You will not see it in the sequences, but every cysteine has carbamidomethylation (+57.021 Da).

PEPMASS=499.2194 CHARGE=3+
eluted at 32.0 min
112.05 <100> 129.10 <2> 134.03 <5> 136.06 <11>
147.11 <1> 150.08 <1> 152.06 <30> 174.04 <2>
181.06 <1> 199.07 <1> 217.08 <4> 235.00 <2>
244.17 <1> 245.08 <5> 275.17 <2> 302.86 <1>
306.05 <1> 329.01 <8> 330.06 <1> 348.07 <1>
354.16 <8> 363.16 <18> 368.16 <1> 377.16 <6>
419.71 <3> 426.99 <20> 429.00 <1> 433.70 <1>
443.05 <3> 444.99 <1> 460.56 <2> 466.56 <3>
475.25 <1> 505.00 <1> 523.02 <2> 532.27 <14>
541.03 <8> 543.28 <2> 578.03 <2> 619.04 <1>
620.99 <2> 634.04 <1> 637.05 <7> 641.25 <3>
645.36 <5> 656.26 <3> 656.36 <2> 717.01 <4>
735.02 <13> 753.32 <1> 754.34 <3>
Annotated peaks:
- 147.11: y1
- 275.17: y3
- 475.25: y5
- 532.27: y6
- 645.36: y7
- 129.10: y1-H2O
- 656.26: b6-H3PO4
- 753.32: b7-H3PO4
- 377.16: b7-H3PO4++
- 433.70: b8-H3PO4++
- 466.56: p-H3PO4+++
Peptide: ERGDES(+79.97)PLGAEGAK (confidence 90%)
PTMs: phosphorylation on S6; Calculated mass: 1494.6352 Da; Matched intensity: 12%; Cleavages seen: 5 of 13; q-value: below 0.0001; Source protein: Paralemmin-3 (PALM3, A6NDB9); Residues: 370-383; Observed mass: 1494.636 Da; Residues the ladder does not order: E1-P7, A10-E11, G12-A13

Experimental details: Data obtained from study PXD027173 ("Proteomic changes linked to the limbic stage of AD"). Species: Homo sapiens. Conditions of this sample: material: brain tissue, entorhinal cortex; clinical group: Alzheimer's disease (Braak stage III-IV); extract: Fe(III)-IMAC phosphopeptide enrichment. Digestion: trypsin. Mass spectrometer Q Exactive HF, fragmentation HCD.